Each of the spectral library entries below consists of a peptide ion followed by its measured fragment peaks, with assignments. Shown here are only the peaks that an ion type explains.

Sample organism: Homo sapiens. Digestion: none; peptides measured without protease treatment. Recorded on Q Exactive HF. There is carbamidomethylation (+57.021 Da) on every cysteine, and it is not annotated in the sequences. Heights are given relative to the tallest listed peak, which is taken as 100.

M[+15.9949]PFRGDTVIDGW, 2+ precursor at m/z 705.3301
120.081 34 immonium F
159.092 36 immonium W
205.098 68 y1+
262.119 54 y2+
286.141 4 internal IDG
314.208 14 internal TVI
328.187 49 internal VID
359.135 13 y3-H2O+
377.145 16 y3+
411.184 10 b7++
460.719 5 b8++
472.220 4 y4-H2O+
603.289 4 b11++
720.316 10 b6+
821.363 25 b7+
856.430 11 b8-CH4SO+
892.433 35 a8+
902.421 12 b8-H2O+
920.432 100 b8+
969.513 23 b9-CH4SO+
1005.519 26 a9+
1033.513 76 b9+
1084.542 36 b10-CH4SO+
1141.561 14 b11-CH4SO+
1148.547 44 b10+
1205.561 39 b11+
Conf.: 99%